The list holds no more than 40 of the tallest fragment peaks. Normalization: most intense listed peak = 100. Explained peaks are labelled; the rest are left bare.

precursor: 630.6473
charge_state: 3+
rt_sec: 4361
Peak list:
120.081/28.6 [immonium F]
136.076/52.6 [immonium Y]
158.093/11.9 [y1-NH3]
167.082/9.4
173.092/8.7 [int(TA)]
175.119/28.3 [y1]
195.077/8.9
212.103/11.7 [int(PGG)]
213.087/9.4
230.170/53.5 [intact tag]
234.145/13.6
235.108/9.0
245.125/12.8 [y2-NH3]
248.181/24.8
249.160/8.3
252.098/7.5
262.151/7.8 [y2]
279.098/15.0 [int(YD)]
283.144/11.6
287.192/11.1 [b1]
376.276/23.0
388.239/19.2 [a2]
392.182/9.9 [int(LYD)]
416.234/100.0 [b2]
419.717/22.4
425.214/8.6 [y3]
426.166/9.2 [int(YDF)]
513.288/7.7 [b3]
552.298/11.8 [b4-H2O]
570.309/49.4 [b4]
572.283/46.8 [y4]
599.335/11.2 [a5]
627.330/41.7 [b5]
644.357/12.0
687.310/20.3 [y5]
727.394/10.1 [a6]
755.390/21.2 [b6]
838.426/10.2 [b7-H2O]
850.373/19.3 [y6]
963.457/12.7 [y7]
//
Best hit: (tmt)-GEPGGQTALYDFYSR
Assignment confidence: 99%
Mods: a TMT 6/10/11-plex tag on the N-terminus
Chemical formula: C82[13C]4H125N20[15N]O27
Calculated monoisotopic mass: 1888.9158 Da
Share of listed intensity explained: 80%
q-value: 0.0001
Residues whose order the peaks leave open: T7-A8

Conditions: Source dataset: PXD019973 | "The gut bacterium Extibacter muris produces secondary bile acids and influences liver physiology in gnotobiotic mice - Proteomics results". The analysed material came from Mus musculus. Recorded for this sample: material: liver. The protease used was trypsin. Instrument used: Q Exactive HF.